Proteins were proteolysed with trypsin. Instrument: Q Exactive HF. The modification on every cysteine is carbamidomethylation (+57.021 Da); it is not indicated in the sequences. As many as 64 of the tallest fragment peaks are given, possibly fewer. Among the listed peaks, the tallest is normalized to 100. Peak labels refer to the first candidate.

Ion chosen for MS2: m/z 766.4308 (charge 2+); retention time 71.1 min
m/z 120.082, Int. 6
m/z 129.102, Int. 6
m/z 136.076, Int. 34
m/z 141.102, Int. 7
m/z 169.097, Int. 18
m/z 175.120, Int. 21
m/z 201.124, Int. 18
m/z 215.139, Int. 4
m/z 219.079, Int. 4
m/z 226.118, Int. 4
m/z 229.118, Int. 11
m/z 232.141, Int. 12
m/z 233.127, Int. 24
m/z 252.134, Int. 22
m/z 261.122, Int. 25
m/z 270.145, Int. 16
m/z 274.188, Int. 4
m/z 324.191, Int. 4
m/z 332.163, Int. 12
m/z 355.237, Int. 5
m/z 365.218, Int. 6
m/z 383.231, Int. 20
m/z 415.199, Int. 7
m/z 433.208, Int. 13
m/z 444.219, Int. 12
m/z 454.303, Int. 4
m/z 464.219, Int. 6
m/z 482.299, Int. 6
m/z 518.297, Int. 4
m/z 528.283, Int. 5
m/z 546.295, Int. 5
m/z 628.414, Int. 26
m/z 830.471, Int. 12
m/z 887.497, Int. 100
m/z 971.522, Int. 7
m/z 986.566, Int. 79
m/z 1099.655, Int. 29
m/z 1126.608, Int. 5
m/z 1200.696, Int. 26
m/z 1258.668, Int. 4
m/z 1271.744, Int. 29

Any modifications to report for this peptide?
Negative.

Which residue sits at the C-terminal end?
R, that is, arginine.

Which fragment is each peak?
175.120 y1 | 274.188 y2 | 628.414 y6 | 830.471 y8 | 887.497 y9 | 986.566 y10 | 1099.655 y11 | 1200.696 y12 | 1271.744 y13 | 261.122 b2 | 332.163 b3 | 433.208 b4 | 546.295 b5 | 1258.668 b13 | 415.199 b4-H2O | 528.283 b5-H2O | 233.127 a2 | 518.297 a5 | 141.102 internal PA-CO | 169.097 internal PA | 215.139 internal TL | 252.134 internal PAT-H2O | 270.145 internal PAT | 355.237 internal GALL | 383.231 internal PATL | 482.299 internal PATLV | 136.076 imm(Y)

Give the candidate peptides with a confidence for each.
- YPATLVGSDGALLVR (0.99)

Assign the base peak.
m/z 887.497, ion y9, the last 9 residues (GSDGALLVR), charge 1+.

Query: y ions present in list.
y1, y2, y6, y8, y9, y10, y11, y12 and y13.